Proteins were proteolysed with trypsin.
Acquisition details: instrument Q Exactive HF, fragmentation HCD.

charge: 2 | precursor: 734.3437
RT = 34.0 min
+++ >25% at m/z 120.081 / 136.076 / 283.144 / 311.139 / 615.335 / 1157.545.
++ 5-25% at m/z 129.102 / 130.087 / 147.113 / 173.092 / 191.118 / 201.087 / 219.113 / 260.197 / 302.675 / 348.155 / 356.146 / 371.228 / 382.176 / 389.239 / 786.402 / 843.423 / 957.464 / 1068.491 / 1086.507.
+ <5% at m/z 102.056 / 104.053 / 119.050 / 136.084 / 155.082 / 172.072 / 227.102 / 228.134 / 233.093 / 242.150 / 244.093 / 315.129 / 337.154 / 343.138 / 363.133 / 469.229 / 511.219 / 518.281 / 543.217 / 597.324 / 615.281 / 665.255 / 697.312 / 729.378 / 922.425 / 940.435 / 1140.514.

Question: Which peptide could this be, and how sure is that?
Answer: YFAENGGNPEELK (confidence 99%)

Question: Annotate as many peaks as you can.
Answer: 102.056 [Imm-E]; 120.081 [Imm-F]; 129.102 [y1-H2O+]; 130.087 [y1-NH3+]; 136.076 [Imm-Y]; 147.113 [y1+]; 172.072 [internal-NG]; 173.092 [internal-AE-CO]; 191.118 [internal-FA-CO]; 201.087 [internal-AE]; 219.113 [internal-FA]; 227.102 [internal-PE]; 244.093 [internal-EN]; 260.197 [y2+]; 283.144 [a2+]; 311.139 [b2+]; 315.129 [internal-AEN]; 343.138 [internal-NGGN]; 348.155 [internal-FAE]; 356.146 [internal-PEE]; 371.228 [y3-H2O+]; 382.176 [b3+]; 389.239 [y3+]; 469.229 [internal-PEEL]; 511.219 [b4+]; 518.281 [y4+]; 597.324 [y5-H2O+]; 615.335 [y5+]; 665.255 [b6-NH3+]; 729.378 [y6+]; 786.402 [y7+]; 843.423 [y8+]; 940.435 [y9-NH3+]; 957.464 [y9+]; 1068.491 [y10-H2O+]; 1086.507 [y10+]; 1140.514 [y11-NH3+]; 1157.545 [y11+]

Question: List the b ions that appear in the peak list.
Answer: b2, b3 and b4.

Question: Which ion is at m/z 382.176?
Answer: m/z 382.176, ion b3+, the first 3 residues (YFA), charge 1+.